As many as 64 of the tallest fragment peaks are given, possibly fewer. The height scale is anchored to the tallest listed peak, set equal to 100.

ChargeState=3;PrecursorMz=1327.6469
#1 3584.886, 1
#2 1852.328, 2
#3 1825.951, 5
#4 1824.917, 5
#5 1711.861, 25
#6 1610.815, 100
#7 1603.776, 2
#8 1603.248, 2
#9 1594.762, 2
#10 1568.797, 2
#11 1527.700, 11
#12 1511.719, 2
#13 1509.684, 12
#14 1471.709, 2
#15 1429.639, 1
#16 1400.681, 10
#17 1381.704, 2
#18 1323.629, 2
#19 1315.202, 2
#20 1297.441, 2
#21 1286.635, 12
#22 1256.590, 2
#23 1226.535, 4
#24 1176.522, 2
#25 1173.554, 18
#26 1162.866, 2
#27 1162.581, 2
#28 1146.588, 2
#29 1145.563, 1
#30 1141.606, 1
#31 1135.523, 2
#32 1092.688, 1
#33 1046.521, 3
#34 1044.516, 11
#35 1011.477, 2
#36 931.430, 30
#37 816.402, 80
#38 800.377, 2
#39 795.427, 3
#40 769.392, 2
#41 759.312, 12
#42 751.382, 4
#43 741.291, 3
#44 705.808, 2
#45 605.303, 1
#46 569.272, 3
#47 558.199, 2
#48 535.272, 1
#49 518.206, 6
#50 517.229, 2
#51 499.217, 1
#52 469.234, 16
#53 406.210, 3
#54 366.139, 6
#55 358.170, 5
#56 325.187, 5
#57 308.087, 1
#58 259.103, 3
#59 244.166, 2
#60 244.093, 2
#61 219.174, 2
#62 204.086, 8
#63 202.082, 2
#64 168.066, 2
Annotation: 406.210 y3 +C(cam)VK, 605.303 y5 +AQ, 816.402 y7 +PN, 931.430 y8 +D, 1044.516 y9 +I, 1173.554 y10 +E, 1286.635 y11 +L, 1400.681 y12 +N, 1610.815 y14 +PL, 1711.861 y15 +T, 202.082 b2 +(cam)-SG, 259.103 b3 +G, 358.170 b4 +V, 518.206 b5 +C(cam), 759.312 b8 +GPS, 1226.535 b12, 1527.700 b15 +TTV, 741.291 b8-H2O, 1509.684 b15-H2O, 244.093 int. NE, 325.187 int. PLN, 569.272 int. PPC(cam)IT
Sequence: (cam)-SGGVC(cam)GPSPPC(cam)ITTVSVNESLLTPLNLEIDPNAQC(cam)VK
Probability: 60%
Alternatives: none

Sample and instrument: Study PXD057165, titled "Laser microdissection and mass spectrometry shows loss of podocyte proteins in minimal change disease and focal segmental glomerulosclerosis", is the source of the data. The material is from Homo sapiens. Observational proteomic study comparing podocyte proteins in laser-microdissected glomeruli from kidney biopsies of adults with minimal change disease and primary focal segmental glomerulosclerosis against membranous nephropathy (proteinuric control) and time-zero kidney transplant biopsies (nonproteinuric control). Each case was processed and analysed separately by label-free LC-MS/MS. FFPE kidney sections on PEN slides, deparaffinized; glomeruli laser-microdissected; proteins extracted by heating at 98°C in Tris/zwittergent, reduced with TCEP, alkylated with iodoacetamide, digested with trypsin/LysC; label-free LC-MS/MS on Q Exactive. Conditions of this sample: material: kidney glomeruli (laser-microdissected, FFPE biopsy); clinical group: minimal change disease. Protease used: trypsin. MS used: Q Exactive.